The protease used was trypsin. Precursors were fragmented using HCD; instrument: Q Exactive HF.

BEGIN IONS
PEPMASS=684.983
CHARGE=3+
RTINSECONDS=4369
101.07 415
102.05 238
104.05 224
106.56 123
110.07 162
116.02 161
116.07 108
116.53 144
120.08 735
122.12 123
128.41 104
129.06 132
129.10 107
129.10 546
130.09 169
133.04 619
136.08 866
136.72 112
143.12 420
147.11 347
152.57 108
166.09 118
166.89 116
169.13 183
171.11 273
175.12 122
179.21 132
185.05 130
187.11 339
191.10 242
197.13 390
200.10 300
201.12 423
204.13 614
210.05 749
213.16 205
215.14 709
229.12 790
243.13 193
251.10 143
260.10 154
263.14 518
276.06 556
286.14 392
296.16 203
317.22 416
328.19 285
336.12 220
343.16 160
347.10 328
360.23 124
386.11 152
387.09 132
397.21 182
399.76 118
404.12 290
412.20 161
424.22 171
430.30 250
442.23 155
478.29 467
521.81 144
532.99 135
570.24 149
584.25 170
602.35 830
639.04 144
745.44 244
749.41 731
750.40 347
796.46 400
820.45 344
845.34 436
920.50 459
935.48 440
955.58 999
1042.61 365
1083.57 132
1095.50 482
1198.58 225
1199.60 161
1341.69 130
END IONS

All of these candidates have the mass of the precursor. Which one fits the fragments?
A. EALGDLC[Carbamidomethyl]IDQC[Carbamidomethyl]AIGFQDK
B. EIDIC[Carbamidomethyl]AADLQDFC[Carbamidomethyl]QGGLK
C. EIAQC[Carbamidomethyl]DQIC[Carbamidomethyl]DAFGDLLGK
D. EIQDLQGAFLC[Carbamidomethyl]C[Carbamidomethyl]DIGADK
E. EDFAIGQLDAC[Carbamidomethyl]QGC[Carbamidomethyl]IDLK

EIAQC[Carbamidomethyl]DQIC[Carbamidomethyl]DAFGDLLGK (C). Counting the matched b and y ions gives 1 for A, 3 for B, 12 for C, 2 for D and 1 for E.

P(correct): 0.99
Explained peaks:
- immonium Q, 101.07
- a1, 102.05
- immonium F, 120.08
- y1-18, 129.10
- y1-17, 130.09
- immonium C(cam), 133.04
- y1, 147.11
- y2-17, 187.11
- y2, 204.13
- a2, 215.14
- b2, 243.13
- internal GDL, 286.14
- b3-18, 296.16
- y3, 317.22
- internal C[Carbamidomethyl]DA, 347.10
- internal QC[Carbamidomethyl]D, 404.12
- b4-18, 424.22
- y4, 430.30
- b4, 442.23
- b5-18, 584.25
- y6, 602.35
- y7, 749.41
- y8, 820.45
- b7, 845.34
- y9, 935.48
- y10, 1095.50